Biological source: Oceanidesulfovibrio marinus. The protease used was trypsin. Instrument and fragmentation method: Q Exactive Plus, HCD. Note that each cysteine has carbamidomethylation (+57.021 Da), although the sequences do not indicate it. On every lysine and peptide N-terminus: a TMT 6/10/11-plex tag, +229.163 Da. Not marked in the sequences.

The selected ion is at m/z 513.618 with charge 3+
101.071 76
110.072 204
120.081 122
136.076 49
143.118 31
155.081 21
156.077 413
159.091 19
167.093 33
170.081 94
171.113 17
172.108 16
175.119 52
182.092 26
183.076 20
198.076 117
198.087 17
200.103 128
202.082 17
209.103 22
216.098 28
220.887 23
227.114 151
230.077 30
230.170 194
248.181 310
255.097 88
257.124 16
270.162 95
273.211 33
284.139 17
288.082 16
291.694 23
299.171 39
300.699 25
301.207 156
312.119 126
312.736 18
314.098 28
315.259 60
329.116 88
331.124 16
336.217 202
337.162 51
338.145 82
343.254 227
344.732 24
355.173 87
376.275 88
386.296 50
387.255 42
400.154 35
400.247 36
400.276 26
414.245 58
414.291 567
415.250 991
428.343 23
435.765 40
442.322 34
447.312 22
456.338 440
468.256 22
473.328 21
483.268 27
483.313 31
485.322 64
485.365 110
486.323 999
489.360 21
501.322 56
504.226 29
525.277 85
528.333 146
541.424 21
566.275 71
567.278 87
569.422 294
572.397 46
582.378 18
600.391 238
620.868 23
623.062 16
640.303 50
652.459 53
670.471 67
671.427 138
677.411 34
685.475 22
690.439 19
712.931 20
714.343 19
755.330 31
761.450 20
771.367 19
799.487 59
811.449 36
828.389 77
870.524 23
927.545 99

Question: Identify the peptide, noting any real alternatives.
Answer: ILLTNDDGIQAH (prob. 99%)

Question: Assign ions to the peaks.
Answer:
101.071	imm(Q)
110.072	imm(H)
156.077	y1
209.103	y2-H2O
227.114	y2
230.170	intact tag
288.082	int(DDG)
299.171	int(GIQ)
315.259	a1
331.124	int(TND)
337.162	y3-H2O
338.145	y3-NH3
343.254	b1
355.173	y3
428.343	a2
456.338	b2
468.256	y4
525.277	y5
541.424	a3
569.422	b3
640.303	y6
652.459	b4-H2O
670.471	b4
755.330	y7

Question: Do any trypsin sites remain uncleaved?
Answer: No, none.

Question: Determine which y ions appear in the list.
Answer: y1, y2, y3, y4, y5, y6 and y7.

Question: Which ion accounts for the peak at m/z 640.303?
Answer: At m/z 640.303: y6, corresponding to the last 6 residues (DGIQAH), charge 1+.

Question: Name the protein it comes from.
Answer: 5'-nucleotidase SurE (surE, A0ABX6NFR0), residues 3 to 14.